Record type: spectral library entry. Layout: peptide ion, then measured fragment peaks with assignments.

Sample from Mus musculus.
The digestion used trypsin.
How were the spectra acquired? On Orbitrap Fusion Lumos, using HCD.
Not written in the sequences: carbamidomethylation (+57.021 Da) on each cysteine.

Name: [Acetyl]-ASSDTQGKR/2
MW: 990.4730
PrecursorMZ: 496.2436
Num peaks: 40
129.104 10
147.078 14 SS-28 internal
155.084 8
157.063 9 SS-18 internal
175.074 14 SS internal
175.121 35 y1
183.079 17 b2-18
201.090 26 b2
242.117 10
270.113 14 b3-18
272.092 18 SSD-18 internal
290.103 12 SSD internal
295.180 23 y5^2
352.694 17 y6^2
360.242 45 y3
385.144 7 b4-18
387.205 12 y7-18^2
396.211 38 y7^2
413.203 11
430.722 18 y8-18^2
439.728 71 y8^2
471.276 9 y4-17
478.241 9
487.246 36 prec-18^2
488.303 38 y4
505.270 9
572.324 10 y5-17
589.351 96 y5
663.343 9
686.371 10 y6-18
687.354 11 y6-17
704.380 100 y6
756.345 7
773.402 12 y7-18
774.386 10 y7-17
791.413 94 y7
792.395 8
860.434 13 y8-18
861.418 7 y8-17
878.445 98 y8
Match probability: 99%

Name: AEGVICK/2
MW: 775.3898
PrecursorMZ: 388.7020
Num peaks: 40
129.102 75 y1-18
130.086 11 y1-17
133.043 10 C(cam) immonium
136.076 13
138.066 7
147.113 22 y1
155.082 23
173.092 74 a2
175.119 44
178.134 23
183.149 8
195.087 9
201.087 25 b2
217.082 11
223.156 61
239.115 30
251.151 40
258.146 9
270.183 12 GVI internal
274.123 15
275.209 12
276.157 9
288.120 18
288.202 11
289.130 22
290.117 8 y2-17
307.144 100 y2
334.189 10
352.199 26
408.236 13
420.229 36 y3
425.262 12
482.285 7
485.343 12
509.285 9
526.311 65
576.318 28 y5
621.385 8
639.395 55
677.355 13
Match probability: 95%

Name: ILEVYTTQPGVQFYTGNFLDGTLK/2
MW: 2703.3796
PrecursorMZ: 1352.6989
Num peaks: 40
136.075 6 Y immonium
199.180 10 a2
227.175 19 b2
229.118 4 EV internal
243.134 8 LE internal
265.119 5 YT internal
342.203 12 LEV internal
356.219 33 b3
382.209 7 QPGV internal
392.184 4 EVY internal
418.266 11 y4
427.292 6 a4
455.288 13 b4
505.265 8 LEVY internal
529.278 5 PGVQF internal
533.289 9 y5
588.303 5
618.351 6 b5
646.377 6 y6
793.424 9
802.442 4 b7-18
879.451 6
907.491 4 y8
964.495 17 y9
1065.556 14 y10
1228.617 13 y11
1339.624 14
1375.683 12 y12
1486.716 7 y13-17
1503.749 9 y13
1504.742 11 y13 M+1
1660.836 7
1738.854 6 y16-18
1739.863 13 y16-17
1756.863 53 y16
1757.886 100
1758.843 5
1867.893 7 y17-17
1868.929 9
1986.976 9
Match probability: 99%